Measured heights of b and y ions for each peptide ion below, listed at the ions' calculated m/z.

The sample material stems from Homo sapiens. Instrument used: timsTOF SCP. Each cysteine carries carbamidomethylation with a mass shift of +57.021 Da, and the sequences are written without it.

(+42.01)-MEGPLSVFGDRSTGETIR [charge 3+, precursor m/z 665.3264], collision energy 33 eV
(288.203, 50) = y2
(360.122, 42) = b3
(457.175, 46) = b4
(546.276, 55) = y10++
(575.315, 34) = y5
(619.810, 100) = y11++
(669.344, 68) = y12++
(712.860, 41) = y13++
(769.402, 72) = y14++
(817.928, 68) = y15++
(846.439, 52) = y16++
(910.961, 46) = y17++

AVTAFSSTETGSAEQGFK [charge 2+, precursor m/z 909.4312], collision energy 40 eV
(272.160, 88) = b3
(294.181, 98) = y2
(343.198, 100) = b4
(351.203, 29) = y3
(479.261, 76) = y4
(490.266, 60) = b5
(577.298, 56) = b6
(608.304, 50) = y5
(664.330, 34) = b7
(679.341, 59) = y6
(765.378, 91) = b8
(766.373, 48) = y7
(823.394, 64) = y8
(894.420, 23) = b9
(924.442, 41) = y9
(995.468, 42) = b10
(1053.485, 34) = y10
(1154.532, 54) = y11
(1241.564, 76) = y12
(1328.596, 47) = y13
(1475.665, 31) = y14

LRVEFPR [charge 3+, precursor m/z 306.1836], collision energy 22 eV
(175.119, 5) = y1
(270.192, 50) = b2
(272.172, 52) = y2
(369.261, 46) = b3
(402.230, 49) = y6++
(419.240, 31) = y3
(498.303, 100) = b4
(548.283, 46) = y4

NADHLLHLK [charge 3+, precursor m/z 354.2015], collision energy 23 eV
(260.197, 57) = y2
(276.132, 100) = b5++
(380.745, 70) = y6++
(397.256, 75) = y3
(438.173, 68) = b4
(438.259, 91) = y7++
(473.777, 51) = y8++
(510.340, 56) = y4
(551.257, 58) = b5
(623.424, 30) = y5
(664.341, 33) = b6